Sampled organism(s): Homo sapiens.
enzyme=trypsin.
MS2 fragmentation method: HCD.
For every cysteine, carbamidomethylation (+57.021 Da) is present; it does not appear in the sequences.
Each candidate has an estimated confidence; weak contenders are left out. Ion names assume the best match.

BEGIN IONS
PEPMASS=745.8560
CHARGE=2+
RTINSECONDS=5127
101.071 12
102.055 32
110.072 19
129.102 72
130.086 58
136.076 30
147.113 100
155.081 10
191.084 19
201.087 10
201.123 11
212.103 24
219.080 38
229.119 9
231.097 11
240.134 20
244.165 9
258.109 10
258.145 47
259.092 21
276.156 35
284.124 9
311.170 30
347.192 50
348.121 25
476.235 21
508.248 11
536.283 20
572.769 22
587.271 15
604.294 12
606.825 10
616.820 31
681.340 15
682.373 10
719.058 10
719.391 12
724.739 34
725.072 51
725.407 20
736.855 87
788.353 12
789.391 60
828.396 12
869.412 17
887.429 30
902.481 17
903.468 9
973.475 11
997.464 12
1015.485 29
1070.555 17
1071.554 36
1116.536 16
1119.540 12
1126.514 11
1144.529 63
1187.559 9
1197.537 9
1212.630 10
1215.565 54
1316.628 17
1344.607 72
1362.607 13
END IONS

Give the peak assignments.
147.113 -> y1 +K; 276.156 -> y2 +E; 347.192 -> y3 +A; 476.235 -> y4 +E; 604.294 -> y5 +Q; 1119.540 -> y9; 616.820 -> y10(2+) +I; 681.340 -> y11(2+) +E; 259.092 -> b2 +EE; 788.353 -> b6; 887.429 -> b7 +V; 1015.485 -> b8 +Q; 508.248 -> b8(2+); 1144.529 -> b9 +E; 572.769 -> b9(2+); 1215.565 -> b10 +A; 1344.607 -> b11 +E; 129.102 -> y1-H2O; 130.086 -> y1-NH3; 258.145 -> y2-H2O; 587.271 -> y5-NH3; 973.475 -> y8-NH3; 869.412 -> b7-H2O; 1126.514 -> b9-H2O; 102.055 -> a1; 231.097 -> a2; 1116.536 -> a9; 736.855 -> precursor-H2O(2+); 201.087 -> internal EA; 258.109 -> internal QE; 101.071 -> imm(Q)

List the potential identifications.
#1 EEIERMVQEAEK (0.90)

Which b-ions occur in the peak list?
b2, b6, b7, b8, b9, b10 and b11.

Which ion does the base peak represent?
m/z 147.113: y1, the last residue (K), charge 1+.